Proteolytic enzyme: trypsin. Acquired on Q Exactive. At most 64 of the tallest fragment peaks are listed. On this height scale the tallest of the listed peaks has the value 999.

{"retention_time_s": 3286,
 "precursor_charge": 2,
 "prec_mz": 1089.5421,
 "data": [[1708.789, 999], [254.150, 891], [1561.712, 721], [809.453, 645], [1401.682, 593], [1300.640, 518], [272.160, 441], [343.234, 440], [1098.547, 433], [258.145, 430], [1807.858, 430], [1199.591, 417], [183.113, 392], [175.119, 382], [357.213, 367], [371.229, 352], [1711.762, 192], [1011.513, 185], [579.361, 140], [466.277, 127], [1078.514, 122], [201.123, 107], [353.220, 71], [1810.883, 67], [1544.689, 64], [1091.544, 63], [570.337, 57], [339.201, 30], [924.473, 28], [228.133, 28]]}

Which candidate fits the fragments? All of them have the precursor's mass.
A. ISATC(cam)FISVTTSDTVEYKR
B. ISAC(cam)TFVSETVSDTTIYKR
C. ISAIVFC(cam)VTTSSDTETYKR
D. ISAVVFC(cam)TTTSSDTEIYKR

D, sequence ISAVVFC(cam)TTTSSDTEIYKR. Matches among the b and y ions: 6 for A, 5 for B, 4 for C and 16 for D.

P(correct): 0.99
Explained peaks:
1708.79  y14
254.15  b3-H2O
1561.71  y13
809.45  y6
1401.68  y12
1300.64  y11
272.16  b3
343.23  a4
1098.55  y9
258.15  int SAV
1807.86  y15
1199.59  y10
183.11  b2-H2O
175.12  y1
357.21  int SAVV
371.23  b4
1011.51  y8
579.36  y4
466.28  y3
201.12  b2
353.22  b4-H2O
1544.69  y13-NH3
924.47  y7